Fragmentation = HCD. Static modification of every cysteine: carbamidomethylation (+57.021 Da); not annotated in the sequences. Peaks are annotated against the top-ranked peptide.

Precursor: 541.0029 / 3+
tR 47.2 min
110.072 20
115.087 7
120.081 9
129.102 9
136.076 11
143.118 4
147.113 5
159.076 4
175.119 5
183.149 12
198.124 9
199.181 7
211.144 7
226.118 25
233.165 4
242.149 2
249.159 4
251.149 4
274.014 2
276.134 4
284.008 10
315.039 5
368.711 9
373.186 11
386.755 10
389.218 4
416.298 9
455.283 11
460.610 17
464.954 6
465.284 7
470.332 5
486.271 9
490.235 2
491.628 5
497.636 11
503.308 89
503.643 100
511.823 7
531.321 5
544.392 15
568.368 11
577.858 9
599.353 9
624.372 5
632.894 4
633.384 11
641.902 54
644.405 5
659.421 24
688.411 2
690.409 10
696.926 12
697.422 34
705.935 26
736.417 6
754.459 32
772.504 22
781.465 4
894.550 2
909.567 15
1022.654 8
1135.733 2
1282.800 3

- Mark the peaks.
  y1 +K: 147.113
y3 +IR: 416.298
y4 +K: 544.392
y5 +D: 659.421
y6 +L: 772.504
y6++: 386.755
y7 +H: 909.567
y7++: 455.283
y8 +L: 1022.654
y8++: 511.823
y9 +L: 1135.733
y9++: 568.368
y10 +F: 1282.800
y10++: 641.902
y11++ +Q: 705.935
y12++ +P: 754.459
b2 +LP: 211.144
b4 +QF: 486.271
b5 +L: 599.353
y1-H2O: 129.102
y8-NH3++: 503.308
y10-H2O++: 632.894
y10-NH3++: 633.384
y11-H2O++: 696.926
y11-NH3++: 697.422
a2: 183.149
PQ-CO internal: 198.124
PQ internal: 226.118
LH internal: 251.149
QF internal: 276.134
PQF internal: 373.186
QFL internal: 389.218
PQFLLH internal: 736.417
imm H: 110.072
imm F: 120.081

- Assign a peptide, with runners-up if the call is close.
  LPQFLLHLDKIRK - almost certain, 99%

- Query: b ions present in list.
  b2, b4 and b5.

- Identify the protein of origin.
  Carnosine N-methyltransferase (CARNMT1, Q8N4J0), residues 102 to 114.

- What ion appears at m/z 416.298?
  The m/z 416.298 peak is y3, meaning the last 3 residues (IRK), charge 1+.